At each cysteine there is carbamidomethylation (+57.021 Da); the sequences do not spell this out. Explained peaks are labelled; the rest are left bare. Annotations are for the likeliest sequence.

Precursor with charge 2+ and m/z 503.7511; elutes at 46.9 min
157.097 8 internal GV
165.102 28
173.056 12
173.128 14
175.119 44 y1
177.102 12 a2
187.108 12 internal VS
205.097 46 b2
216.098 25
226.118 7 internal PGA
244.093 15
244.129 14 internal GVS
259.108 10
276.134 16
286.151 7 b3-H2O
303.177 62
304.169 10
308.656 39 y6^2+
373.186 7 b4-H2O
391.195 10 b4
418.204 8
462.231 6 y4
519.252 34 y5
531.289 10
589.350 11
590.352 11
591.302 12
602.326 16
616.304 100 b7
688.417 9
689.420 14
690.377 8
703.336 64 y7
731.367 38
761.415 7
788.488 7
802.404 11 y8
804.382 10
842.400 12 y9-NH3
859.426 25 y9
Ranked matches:
1. FGVSPGATDR (99%)
Formula: C43H67N13O15 | Precursor mass error: -0.3 ppm | Intensity explained: 56% | Bonds covered: 8 of 9 | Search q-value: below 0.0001 | Residues whose order the peaks leave open: T8-D9
Another precursor seems to contribute: FQEALDQR (2+, m/z 503.75): b2 (276.13), y2 (303.18), y3 (418.20), y4 (531.29), y5 (602.33), y6 (731.37)

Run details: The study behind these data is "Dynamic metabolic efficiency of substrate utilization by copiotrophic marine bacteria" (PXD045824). Organisms in this study: Alteromonas macleodii and Ruegeria pomeroyi DSS-3. The sample: strain: DSS-3; material: cells; medium: glucose + acetate. Digestion of the proteins employed trypsin. Recorded on Orbitrap Fusion.